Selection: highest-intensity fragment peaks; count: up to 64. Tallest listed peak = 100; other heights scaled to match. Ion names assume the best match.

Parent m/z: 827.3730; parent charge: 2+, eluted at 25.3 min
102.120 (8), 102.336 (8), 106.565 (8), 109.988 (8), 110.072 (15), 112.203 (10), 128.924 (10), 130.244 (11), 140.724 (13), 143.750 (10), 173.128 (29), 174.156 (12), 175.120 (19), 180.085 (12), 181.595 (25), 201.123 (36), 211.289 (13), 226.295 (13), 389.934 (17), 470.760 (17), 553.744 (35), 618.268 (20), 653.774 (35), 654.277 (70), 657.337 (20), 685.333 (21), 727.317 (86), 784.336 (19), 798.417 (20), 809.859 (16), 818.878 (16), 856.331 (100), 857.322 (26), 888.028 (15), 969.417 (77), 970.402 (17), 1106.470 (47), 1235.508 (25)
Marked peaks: 175.120 y1; 654.277 y4; 856.331 y6; 969.417 y7; 1106.470 y8; 553.744 y8++; 1235.508 y9; 618.268 y9++; 653.774 y10++; 727.317 y11++; 201.123 b2; 685.333 b6; 798.417 b7; 173.128 a2; 657.337 a6; 110.072 immonium H
Sequence: TVFAEHISDEC[Cysteinyl]KR
Confidence: 85%
Other contenders: anything else (15%)
Monoisotopic mass: 1652.7287 Da
Precursor mass error: +1.7 ppm
Bond coverage: 8 of 12
Protein: Large ribosomal subunit protein uL3 (RPL3, P39023)
Protein positions: 104-116
Species: Homo sapiens
Order taken from the database: T1-V2, S8-D9, E10-K12

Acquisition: Organism of origin: Homo sapiens. Conditions of this sample: strain: HCCLM3; material: cells; treatment: ionizing irradiation; extract: CRTC2 pull-down, tryptic digest. Protein digestion was performed with trypsin. Acquired on Orbitrap Eclipse with HCD.